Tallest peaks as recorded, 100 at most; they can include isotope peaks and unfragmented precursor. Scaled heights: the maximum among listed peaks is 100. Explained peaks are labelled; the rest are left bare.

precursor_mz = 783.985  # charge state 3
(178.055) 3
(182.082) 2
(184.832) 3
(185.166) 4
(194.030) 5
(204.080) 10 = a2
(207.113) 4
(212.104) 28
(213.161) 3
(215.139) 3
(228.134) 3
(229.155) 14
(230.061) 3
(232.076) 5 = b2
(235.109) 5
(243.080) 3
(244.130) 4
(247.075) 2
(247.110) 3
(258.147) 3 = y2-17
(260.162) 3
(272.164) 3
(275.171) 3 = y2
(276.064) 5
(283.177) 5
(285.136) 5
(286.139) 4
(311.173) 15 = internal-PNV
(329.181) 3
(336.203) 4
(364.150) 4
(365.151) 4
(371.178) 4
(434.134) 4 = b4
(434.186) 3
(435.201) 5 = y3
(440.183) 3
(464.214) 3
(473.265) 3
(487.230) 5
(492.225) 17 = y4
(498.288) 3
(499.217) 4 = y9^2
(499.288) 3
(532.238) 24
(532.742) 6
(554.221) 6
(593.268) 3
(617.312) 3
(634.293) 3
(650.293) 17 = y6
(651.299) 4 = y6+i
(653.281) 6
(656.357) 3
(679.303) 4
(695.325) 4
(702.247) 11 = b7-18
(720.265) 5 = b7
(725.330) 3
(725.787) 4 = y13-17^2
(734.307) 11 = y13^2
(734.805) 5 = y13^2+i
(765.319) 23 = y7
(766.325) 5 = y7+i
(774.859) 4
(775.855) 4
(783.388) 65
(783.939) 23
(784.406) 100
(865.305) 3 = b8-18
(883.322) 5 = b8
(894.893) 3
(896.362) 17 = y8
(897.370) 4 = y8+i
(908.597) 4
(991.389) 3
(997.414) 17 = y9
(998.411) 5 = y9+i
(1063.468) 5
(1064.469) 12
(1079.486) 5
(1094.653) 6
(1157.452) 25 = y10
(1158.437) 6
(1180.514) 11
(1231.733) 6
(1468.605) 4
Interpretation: C(cam)ASDGQTYPNVC(cam)TMDSAGC(cam)QK (0.99)
Chemical formula: C91H144N28O37S4
Calculated mass: 2348.9130 Da
Share of listed intensity explained: 32%
Backbone bonds with an ion: 12 of 20
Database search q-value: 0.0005
From protein: Kazal-like domain-containing protein (NEMVEDRAFT_v1g113718, A7SCV7)
Protein's organism: Nematostella vectensis
Order not shown by the fragments: C1-A2, S3-D4, G5-T7, P9-V11, S16-A17, Q20-K21

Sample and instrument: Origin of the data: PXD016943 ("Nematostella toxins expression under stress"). The sample material stems from Nematostella vectensis. The proteins had been digested by trypsin. Acquisition details: instrument Q Exactive, fragmentation HCD.